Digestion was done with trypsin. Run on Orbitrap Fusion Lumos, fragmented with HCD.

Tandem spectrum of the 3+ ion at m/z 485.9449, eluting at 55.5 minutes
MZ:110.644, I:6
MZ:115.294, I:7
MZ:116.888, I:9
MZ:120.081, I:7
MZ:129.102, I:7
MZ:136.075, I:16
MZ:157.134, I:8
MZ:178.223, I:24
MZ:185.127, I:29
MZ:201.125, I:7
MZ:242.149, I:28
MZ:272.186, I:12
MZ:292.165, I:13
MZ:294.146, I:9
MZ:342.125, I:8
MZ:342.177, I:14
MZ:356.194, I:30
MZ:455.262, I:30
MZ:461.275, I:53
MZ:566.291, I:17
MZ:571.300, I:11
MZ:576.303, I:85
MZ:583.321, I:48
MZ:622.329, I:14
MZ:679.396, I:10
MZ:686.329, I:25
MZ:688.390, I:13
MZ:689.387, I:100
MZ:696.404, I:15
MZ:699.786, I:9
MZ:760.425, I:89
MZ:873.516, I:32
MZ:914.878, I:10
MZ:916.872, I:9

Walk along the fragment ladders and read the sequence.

The precursor at m/z 485.9449, charge 3+, has a neutral mass of 1454.813 Da.

Here is the y series, read from the C-terminus and starting from water plus a proton (19.018):
y1 185.127: +166.109 = R(+10.01)
y3 461.275: +276.148 = a gap that may be L/I + Y (this step gives no order)
y4 576.303: +115.028 = D
y5 689.387: +113.084 = L/I
y6 760.425: +71.038 = A
y7 873.516: +113.091 = L/I
What is left from the last y ion to MH+: 582.30 = residues left unassigned

From a start of one proton (1.007), the b ions read from the N-terminal end:
b2 242.149: +241.142 = a gap that may be L/I + Q (this step gives no order)
b3 356.194: +114.045 = N
b4 455.262: +99.068 = V
b5 583.321: +128.059 = Q
b6 696.404: +113.083 = L/I

Result: {241.142}NVQLALD{276.148}R(+10.01), incomplete where a mass is shown. Mass does not tell L from I, so L stands for either.

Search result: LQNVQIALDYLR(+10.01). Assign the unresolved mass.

LQ accounts for the 241.142 gap (calc. 241.143).
YL accounts for the 276.148 gap (calc. 276.147).
Calculated mass 1454.812 Da; observed 1454.813 Da.

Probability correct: 0.99
Assigned peaks:
immonium Y: 136.08
y1: 185.13
b2: 242.15
int(QNV): 342.18
b3: 356.19
b4: 455.26
y3: 461.28
b5-NH3: 566.29
y4: 576.30
b5: 583.32
y5: 689.39
b6: 696.40
y6: 760.43
y7: 873.52